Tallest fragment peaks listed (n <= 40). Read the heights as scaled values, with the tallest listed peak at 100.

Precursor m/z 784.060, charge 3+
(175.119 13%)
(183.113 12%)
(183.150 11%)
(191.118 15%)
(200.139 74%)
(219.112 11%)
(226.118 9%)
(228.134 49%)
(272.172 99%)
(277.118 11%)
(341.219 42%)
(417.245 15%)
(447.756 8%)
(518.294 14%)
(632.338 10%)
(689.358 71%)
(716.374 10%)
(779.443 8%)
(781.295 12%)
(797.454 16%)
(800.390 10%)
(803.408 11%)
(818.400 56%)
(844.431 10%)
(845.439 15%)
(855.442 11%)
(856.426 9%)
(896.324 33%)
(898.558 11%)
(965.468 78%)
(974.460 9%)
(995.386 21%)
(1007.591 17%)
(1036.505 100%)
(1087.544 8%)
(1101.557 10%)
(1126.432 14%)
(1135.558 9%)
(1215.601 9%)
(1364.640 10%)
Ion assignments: 417.245 y4, 518.294 y5, 632.338 y6, 689.358 y7, 818.400 y8, 965.468 y9, 1036.505 y10, 1364.640 y13, 228.134 b2, 341.219 b3, 1101.557 b10, 1215.601 b11, 800.390 y8-H2O, 855.442 b8-H2O, 856.426 b8-NH3, 200.139 a2, 191.118 int. AF-CO, 219.112 int. AF, 277.118 int. FE
Interpretation: NLLSGTWTLDNVAFEGNTGNVK, probability 99%
Elemental formula: C103H160N28O35 | Theoretical neutral mass: 2349.1601 Da | Bonds covered: 12 of 21

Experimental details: Species sampled: Maribacter sp. MAR_2009_72. Digestion of the proteins employed trypsin. Setup: Q Exactive HF, HCD.